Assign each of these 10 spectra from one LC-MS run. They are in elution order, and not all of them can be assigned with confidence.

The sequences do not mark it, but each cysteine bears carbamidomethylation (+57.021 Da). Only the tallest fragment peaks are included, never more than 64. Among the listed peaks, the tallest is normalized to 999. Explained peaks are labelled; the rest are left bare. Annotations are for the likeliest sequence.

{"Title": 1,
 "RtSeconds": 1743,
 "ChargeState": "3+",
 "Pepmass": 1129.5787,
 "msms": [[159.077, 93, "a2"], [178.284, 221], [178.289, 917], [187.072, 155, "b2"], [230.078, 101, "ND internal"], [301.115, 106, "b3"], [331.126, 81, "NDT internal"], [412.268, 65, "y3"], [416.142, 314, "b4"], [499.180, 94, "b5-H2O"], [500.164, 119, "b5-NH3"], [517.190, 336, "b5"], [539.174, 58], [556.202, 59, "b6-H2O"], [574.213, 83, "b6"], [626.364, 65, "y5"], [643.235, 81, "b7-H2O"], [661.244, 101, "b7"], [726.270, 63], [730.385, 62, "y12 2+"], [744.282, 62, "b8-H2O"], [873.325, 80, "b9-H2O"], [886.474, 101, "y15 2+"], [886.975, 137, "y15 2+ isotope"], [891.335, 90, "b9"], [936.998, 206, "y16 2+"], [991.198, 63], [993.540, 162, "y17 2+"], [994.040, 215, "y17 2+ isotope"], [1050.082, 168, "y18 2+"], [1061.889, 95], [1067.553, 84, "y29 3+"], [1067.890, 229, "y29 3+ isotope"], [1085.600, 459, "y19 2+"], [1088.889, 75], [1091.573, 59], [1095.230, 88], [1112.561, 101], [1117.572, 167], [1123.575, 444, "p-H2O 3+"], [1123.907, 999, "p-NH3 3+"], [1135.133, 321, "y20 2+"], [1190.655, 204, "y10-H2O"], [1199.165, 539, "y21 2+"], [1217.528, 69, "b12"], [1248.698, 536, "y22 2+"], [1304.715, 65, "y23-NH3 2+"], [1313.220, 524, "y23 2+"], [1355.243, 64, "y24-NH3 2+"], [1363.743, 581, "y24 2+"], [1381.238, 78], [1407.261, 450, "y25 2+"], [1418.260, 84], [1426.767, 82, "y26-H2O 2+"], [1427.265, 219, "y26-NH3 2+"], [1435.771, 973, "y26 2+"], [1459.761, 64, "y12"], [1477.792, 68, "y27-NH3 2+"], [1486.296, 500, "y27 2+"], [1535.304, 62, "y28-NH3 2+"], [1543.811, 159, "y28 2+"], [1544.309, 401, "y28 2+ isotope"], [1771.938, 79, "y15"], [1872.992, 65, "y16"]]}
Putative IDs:
#1 DANDTGSTEVQVALLTAQINHLQGHFAE(me)HKK 85%
#2 none of these 15%
PTMs: methylation on E28
Protein: Small ribosomal subunit protein uS15 (rpsO, Q8X9M2)
Residues: 18-48

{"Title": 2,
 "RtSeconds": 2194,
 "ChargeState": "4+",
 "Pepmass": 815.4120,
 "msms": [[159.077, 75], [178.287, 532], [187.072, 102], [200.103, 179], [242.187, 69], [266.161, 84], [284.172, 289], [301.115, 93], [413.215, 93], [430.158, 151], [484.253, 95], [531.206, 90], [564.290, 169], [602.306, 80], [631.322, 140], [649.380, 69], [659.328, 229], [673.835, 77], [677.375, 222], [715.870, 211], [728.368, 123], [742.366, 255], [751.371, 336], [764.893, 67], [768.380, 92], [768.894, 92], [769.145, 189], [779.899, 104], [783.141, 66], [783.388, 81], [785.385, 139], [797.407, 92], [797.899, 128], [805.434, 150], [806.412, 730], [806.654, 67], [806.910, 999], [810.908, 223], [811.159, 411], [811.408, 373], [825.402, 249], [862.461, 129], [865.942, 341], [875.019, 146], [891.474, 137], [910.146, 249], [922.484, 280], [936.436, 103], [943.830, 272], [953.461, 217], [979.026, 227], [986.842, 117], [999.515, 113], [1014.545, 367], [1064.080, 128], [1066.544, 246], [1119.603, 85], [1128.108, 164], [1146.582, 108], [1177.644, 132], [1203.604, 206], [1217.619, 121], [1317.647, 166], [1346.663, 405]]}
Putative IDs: unassigned

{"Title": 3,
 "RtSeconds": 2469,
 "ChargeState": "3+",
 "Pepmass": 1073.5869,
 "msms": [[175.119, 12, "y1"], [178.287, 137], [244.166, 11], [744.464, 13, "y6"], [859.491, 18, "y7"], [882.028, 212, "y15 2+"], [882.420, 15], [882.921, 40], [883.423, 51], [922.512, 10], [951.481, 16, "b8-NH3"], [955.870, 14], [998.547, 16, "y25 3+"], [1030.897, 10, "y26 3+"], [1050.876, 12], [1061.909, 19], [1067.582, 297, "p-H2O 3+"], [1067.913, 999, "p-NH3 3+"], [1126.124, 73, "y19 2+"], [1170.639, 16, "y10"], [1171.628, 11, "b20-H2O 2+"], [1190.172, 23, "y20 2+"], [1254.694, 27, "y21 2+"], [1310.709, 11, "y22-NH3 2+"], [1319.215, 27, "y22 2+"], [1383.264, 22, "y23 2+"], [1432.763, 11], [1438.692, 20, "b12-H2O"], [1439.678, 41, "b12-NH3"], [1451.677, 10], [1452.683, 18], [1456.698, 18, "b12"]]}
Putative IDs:
#1 QPEVKEEKPEFDPILLRPVDDLE(me)LTVR 35%
#2 none of these 65%

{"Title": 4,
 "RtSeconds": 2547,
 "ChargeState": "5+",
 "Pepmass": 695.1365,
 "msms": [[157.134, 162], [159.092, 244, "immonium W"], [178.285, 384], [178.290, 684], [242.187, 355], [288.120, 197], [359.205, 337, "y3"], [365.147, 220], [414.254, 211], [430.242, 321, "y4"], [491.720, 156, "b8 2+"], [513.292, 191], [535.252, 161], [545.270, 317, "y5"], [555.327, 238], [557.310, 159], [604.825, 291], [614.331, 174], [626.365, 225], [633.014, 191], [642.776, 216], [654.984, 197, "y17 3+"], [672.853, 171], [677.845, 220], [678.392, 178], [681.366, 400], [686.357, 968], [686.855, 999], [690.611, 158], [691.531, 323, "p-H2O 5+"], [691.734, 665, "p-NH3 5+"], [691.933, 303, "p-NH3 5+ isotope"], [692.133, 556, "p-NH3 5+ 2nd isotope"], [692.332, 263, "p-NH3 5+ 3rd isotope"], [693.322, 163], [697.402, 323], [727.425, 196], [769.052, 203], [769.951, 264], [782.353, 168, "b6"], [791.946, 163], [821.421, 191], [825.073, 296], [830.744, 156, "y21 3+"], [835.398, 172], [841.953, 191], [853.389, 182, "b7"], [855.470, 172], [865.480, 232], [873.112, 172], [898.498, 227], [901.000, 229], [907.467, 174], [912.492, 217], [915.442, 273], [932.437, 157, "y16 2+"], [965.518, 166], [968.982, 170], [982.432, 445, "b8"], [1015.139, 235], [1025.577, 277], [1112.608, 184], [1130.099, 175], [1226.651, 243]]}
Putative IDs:
#1 LEHLCEAEWDLLVVDEAHHLVW(ox)SEDAPSR 25%
#2 LEHLCEAEWDLLVVDEAH(ox)HLVWSEDAPSR 5%
#3 LEHLCEAEWDLLVVDEAHH(ox)LVWSEDAPSR 5%
#4 none of these 65%
Same sequence; the site is what is uncertain.

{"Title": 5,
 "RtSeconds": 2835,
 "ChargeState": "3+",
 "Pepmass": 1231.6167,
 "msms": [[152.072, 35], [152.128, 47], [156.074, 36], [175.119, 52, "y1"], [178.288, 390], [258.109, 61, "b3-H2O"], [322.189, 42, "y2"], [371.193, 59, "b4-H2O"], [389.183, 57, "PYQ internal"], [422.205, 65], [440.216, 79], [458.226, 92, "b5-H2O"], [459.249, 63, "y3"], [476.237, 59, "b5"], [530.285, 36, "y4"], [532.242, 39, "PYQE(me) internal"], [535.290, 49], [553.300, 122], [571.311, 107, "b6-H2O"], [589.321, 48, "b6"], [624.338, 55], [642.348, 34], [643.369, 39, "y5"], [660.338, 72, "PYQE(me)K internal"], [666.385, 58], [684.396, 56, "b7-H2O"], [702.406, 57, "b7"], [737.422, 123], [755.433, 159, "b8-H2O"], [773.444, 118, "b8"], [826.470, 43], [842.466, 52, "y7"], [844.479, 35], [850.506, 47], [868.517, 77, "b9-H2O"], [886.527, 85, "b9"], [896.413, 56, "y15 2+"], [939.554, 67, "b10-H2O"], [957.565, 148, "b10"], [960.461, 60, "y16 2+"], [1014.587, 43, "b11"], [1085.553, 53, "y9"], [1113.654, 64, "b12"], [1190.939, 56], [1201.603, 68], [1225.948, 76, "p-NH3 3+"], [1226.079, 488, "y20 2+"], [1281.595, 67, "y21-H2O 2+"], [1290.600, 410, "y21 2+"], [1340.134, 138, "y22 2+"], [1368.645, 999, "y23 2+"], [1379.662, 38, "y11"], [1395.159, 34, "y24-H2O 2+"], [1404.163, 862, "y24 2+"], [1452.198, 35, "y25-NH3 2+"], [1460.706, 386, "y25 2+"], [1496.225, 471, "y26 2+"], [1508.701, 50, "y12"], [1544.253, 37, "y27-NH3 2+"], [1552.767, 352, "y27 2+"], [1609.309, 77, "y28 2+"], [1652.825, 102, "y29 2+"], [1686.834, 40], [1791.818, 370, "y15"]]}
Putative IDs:
#1 TSSLSILAIAGVEPYQE(me)KPGEEYMNEAQLAHFR 85%
#2 none of these 15%
PTMs: methylation on E17
Protein: RNA polymerase-binding transcription factor DksA (dksA, P0ABS3)
Residues: 9-41

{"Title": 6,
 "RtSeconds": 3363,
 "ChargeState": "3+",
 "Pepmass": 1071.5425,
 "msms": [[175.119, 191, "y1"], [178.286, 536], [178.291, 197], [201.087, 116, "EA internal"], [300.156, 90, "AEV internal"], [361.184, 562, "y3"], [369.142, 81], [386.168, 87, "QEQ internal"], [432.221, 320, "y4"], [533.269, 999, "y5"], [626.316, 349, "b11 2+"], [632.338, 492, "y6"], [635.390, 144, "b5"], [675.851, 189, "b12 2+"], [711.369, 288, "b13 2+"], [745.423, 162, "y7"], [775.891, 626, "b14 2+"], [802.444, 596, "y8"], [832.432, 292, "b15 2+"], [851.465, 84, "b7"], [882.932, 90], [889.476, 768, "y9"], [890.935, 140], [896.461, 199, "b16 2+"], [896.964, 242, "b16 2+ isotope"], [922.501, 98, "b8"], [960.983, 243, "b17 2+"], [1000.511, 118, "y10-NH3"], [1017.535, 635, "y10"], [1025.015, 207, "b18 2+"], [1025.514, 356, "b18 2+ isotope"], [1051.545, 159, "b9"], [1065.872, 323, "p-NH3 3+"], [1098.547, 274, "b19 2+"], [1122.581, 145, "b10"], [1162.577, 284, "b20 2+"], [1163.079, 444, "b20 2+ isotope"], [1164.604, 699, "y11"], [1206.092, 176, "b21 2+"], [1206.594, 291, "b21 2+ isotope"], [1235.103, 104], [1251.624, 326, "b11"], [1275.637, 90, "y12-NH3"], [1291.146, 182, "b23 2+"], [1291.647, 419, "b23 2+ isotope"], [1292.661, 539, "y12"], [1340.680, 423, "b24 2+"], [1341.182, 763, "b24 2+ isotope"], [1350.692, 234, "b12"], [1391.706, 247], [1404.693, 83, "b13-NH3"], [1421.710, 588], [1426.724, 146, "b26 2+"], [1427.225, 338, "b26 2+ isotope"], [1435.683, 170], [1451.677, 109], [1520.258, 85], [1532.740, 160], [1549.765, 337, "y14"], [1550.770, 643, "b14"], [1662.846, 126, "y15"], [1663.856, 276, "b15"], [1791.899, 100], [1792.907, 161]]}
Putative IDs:
#1 KHE(me)IISEAEAEVAEIQEQFQSGLVTAGER 65%
#2 K(me)HEIISEAEAEVAEIQEQFQSGLVTAGER 10%
#3 KHEIISE(me)AEAEVAEIQEQFQSGLVTAGER 5%
#4 none of these 20%
Same sequence; the site is what is uncertain.
Protein: DNA-directed RNA polymerase subunit beta' (rpoC, P0A8T8)
Residues: 650-678

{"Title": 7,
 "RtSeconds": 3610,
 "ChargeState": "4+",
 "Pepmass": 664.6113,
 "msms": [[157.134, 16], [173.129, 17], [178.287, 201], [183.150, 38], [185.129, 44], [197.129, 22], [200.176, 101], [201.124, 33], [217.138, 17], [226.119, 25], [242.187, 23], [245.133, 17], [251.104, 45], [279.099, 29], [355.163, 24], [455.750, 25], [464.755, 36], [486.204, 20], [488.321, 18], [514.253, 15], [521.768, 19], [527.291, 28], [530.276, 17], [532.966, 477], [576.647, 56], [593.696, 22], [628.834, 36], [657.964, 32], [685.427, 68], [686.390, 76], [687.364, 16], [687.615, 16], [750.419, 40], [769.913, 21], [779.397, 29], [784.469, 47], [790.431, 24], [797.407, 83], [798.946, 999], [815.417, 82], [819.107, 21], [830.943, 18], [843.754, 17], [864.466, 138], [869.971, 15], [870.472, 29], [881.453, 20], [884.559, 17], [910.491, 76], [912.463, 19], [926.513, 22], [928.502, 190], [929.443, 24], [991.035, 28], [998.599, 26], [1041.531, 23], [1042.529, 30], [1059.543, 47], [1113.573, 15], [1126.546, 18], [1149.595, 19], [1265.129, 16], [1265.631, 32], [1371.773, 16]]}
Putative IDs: no reliable match

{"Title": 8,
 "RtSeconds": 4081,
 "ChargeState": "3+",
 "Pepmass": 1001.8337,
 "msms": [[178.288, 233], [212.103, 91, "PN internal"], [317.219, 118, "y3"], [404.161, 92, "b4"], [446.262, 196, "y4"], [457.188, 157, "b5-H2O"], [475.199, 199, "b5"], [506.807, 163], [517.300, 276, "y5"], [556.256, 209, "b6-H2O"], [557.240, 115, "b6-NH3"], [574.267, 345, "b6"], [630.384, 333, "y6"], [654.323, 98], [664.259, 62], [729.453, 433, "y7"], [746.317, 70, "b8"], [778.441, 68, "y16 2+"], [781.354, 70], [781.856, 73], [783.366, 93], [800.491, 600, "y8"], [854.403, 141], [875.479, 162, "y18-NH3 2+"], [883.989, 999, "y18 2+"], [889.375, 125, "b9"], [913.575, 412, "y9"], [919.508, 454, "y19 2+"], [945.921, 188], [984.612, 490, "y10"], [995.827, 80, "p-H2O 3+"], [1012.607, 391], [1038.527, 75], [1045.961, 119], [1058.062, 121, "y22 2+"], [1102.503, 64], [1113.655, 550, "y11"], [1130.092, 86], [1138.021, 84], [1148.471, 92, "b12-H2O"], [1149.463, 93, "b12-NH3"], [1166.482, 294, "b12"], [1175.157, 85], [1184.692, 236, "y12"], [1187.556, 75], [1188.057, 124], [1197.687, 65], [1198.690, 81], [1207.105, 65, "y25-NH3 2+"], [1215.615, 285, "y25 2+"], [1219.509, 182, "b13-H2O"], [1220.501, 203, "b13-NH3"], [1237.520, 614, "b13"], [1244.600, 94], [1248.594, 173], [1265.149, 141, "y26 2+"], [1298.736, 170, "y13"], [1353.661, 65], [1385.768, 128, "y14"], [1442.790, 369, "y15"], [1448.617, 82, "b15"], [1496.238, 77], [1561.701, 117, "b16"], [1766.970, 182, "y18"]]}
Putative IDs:
#1 GMNTAVGDE(me)GGYAPNLGSNAEALAVIAEAVK 85%
#2 none of these 15%
PTMs: methylation on E9
Protein: Enolase (eno, P0A6Q1)
Residues: 201-231

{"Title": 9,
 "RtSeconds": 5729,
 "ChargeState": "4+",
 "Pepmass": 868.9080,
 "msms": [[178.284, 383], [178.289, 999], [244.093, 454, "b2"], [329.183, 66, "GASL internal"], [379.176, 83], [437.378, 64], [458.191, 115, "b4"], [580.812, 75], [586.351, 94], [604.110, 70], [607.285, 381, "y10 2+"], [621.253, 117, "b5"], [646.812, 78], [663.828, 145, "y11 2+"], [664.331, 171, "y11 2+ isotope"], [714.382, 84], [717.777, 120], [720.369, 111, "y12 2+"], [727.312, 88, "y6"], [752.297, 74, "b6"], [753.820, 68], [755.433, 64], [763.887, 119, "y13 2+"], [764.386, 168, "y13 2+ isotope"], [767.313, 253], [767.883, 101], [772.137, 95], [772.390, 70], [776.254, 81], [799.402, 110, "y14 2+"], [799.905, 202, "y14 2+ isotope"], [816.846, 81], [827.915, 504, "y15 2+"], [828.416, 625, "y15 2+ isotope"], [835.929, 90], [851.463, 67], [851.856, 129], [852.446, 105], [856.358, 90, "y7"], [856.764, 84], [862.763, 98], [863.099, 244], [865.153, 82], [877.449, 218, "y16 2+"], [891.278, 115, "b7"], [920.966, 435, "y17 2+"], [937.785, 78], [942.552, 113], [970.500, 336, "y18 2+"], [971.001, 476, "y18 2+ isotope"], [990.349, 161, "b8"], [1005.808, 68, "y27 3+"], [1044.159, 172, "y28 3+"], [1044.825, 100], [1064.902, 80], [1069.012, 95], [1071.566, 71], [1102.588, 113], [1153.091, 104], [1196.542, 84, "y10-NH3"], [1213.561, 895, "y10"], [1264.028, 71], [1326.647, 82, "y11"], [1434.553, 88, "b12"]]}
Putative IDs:
#1 DQVDYMDVSTQQVVSVGASLIPFLEHDDANR plus an aluminium ion in place of three protons (+23.958 Da), site not determined 90%
Protein: DNA-directed RNA polymerase subunit beta (rpoB, P0A8V4)
Residues: 648-678

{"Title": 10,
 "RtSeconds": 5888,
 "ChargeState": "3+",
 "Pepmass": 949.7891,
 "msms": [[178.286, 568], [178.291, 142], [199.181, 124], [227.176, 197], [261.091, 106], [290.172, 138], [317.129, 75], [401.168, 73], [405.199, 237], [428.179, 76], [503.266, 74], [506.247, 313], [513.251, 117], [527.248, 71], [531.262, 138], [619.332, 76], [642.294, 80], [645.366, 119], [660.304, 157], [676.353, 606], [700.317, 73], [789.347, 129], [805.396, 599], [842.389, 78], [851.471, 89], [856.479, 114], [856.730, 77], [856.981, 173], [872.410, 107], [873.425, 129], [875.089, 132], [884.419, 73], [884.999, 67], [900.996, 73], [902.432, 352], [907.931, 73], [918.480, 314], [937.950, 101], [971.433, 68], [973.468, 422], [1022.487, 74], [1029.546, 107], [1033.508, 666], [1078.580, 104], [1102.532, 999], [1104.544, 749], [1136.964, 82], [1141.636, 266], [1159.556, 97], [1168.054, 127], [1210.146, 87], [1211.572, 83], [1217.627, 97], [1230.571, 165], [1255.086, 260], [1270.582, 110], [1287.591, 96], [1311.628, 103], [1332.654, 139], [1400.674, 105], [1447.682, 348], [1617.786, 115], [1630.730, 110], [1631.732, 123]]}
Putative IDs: unassigned

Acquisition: The sample derives from Escherichia coli. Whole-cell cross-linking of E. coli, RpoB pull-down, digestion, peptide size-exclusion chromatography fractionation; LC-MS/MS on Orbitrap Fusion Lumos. Conditions of this sample: fraction: peptide SEC fraction 6. Protease: trypsin. Fragmentation: HCD; instrument: Orbitrap Fusion Lumos.